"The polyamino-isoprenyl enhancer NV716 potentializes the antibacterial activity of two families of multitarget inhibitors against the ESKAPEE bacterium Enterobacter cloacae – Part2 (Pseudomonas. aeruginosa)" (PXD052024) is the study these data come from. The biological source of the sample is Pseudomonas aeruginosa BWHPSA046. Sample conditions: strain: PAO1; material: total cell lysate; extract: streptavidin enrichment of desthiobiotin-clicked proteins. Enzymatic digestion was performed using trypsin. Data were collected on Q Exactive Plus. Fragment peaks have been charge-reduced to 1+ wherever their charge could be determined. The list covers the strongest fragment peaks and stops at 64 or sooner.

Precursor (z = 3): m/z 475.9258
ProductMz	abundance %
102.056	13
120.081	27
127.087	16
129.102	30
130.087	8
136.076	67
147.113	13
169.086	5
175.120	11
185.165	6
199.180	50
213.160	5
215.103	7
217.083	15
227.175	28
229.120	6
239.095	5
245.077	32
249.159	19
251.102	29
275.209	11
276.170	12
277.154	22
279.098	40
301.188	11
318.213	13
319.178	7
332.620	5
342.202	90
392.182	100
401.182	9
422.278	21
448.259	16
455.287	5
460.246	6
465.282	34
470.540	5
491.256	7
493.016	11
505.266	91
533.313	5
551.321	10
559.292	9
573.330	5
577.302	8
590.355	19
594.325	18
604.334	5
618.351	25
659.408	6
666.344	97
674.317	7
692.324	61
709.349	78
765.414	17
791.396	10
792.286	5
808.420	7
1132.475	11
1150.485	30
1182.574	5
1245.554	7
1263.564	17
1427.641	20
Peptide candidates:
1. LIDYLVDEFK(carb)K | strong, 90%
Modified residues: carbamylation on K10
Monoisotopic mass: 1424.7551 Da
Mass error: +0.3 ppm
Bond coverage: 9 of 10
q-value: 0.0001
Source protein: Chaperone protein DnaK (dnaK, Q9HV43)
Location: 236-246
Species: Pseudomonas aeruginosa
Peak annotations: 147.11 (y1) | 318.21 (y2) | 465.28 (y3) | 594.33 (y4) | 709.35 (y5) | 808.42 (y6) | 227.18 (b2) | 342.20 (b3) | 505.27 (b4) | 618.35 (b5) | 129.10 (y1-H2O) | 130.09 (y1-NH3) | 301.19 (y2-NH3) | 448.26 (y3-NH3) | 577.30 (y4-NH3) | 692.32 (y5-NH3) | 791.40 (y6-NH3) | 1182.57 (y9-NH3) | 199.18 (a2) | 590.36 (a5) | 185.17 (internal-LV-CO) | 213.16 (internal-LV) | 215.10 (internal-VD) | 217.08 (internal-DE-CO) | 229.12 (internal-ID) | 245.08 (internal-DE) | 249.16 (internal-YL-CO) | 251.10 (internal-DY-CO) | 277.15 (internal-YL) | 279.10 (internal-DY) | 319.18 (internal-FK(carb)) | 392.18 (internal-IDY) | 102.06 (imm E) | 120.08 (imm F) | 136.08 (imm Y)